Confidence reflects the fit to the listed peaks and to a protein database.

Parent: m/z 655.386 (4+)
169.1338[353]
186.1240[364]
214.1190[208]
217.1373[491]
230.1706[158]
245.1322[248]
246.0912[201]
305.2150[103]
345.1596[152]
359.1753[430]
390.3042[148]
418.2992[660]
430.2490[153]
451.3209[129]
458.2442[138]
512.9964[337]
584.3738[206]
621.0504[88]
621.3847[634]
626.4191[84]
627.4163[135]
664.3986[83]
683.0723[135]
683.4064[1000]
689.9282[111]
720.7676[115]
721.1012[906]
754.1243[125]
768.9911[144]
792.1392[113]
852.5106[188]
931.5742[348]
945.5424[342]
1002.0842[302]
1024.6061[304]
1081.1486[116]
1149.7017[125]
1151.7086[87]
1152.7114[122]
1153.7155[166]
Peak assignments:
683.4064  y13+++
721.1012  y14+++
621.3847  y11+++
217.1373  a2
359.1753  b3
186.1240  internal-NV-CO
931.5742  y11++
512.9964  y8+++
1024.6061  y13++
245.1322  b2
214.1190  internal-NV
246.0912  internal-MN
430.2490  a4
345.1596  internal-MNV
768.9911  y8++
458.2442  b4
451.3209  y1
754.1243  y15+++
1081.1486  y14++
792.1392  y16+++
305.2150  whole tag
626.4191  y6++
664.3986  y12+++
Candidate sequences: {"IMNVIGEPIDERGPIK(tmtpro)TK(tmtpro)": 0.99}
Modifications: a TMTpro tag on K16 and a TMTpro tag on K18
Monoisotopic mass: 2617.5122 Da
Intensity explained: 66%
Backbone bonds with an ion: 9 of 17
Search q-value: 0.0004
Organism: Mus musculus
Measured neutral mass: 2617.515 Da
Residues whose order the peaks leave open: I1-M2, P8-D10, E11-R12, G13-T17

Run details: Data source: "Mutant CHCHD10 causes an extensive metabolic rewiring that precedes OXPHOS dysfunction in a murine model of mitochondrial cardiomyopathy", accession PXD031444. The sample was prepared from Mus musculus. The sample: material: heart. Proteins were proteolysed with trypsin. Spectra from Orbitrap Fusion Lumos, fragmentation method HCD.